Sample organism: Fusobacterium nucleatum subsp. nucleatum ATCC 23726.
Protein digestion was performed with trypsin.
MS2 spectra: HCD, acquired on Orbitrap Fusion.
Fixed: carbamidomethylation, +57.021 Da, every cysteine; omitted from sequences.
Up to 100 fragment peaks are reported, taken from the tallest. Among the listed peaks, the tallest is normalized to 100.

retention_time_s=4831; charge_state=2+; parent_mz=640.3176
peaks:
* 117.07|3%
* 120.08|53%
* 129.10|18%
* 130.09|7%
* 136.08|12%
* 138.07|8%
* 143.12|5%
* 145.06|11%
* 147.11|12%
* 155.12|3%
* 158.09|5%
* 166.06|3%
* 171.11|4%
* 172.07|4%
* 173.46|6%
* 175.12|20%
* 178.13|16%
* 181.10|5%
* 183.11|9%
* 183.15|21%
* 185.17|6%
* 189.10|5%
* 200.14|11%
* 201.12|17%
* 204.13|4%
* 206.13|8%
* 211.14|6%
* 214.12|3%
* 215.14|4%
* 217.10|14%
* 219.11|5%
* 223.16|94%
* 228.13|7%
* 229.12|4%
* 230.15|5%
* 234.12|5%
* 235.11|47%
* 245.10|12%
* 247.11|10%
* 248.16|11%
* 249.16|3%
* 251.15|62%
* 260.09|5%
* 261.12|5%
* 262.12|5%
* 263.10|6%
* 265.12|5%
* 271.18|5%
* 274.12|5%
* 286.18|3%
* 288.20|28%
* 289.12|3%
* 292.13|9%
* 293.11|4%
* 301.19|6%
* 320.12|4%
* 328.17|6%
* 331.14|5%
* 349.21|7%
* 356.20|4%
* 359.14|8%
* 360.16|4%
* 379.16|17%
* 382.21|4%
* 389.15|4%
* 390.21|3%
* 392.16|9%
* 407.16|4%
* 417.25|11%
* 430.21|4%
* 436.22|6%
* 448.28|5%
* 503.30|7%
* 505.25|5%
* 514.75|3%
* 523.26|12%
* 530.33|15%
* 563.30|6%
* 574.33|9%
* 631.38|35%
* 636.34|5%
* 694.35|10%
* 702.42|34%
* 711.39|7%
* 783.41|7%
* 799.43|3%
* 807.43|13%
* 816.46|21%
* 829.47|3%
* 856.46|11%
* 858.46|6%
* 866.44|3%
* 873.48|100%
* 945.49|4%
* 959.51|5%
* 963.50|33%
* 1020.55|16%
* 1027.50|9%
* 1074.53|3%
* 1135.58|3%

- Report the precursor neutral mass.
  1278.621 Da. Working: subtract the proton mass 1.00728 from the m/z, then multiply by 2.

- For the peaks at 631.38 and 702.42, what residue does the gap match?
  The peaks are 71.04 apart, matching alanine (A) with residue mass 71.04.

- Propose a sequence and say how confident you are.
  SGN[Deamidated]FGNATLELR
Assignment confidence: confident

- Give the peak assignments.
  - 117.07: a2
- 120.08: imm(F)
- 145.06: b2
- 158.09: y1-NH3
- 175.12: y1
- 260.09: b3
- 271.18: y2-NH3
- 286.18: int. ATL
- 288.20: y2
- 320.12: int. GN[Deamidated]F
- 379.16: a4
- 389.15: b4-H2O
- 407.16: b4
- 417.25: y3
- 530.33: y4
- 631.38: y5
- 702.42: y6
- 799.43: y7-NH3
- 816.46: y7
- 856.46: y8-NH3
- 873.48: y8
- 1020.55: y9
- 1135.58: y10

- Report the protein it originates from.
  Outer membrane protein, OMP85 family (HMPREF0397_1768, D5REY3), residues 548 to 559.

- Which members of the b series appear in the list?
  b2, b3 and b4.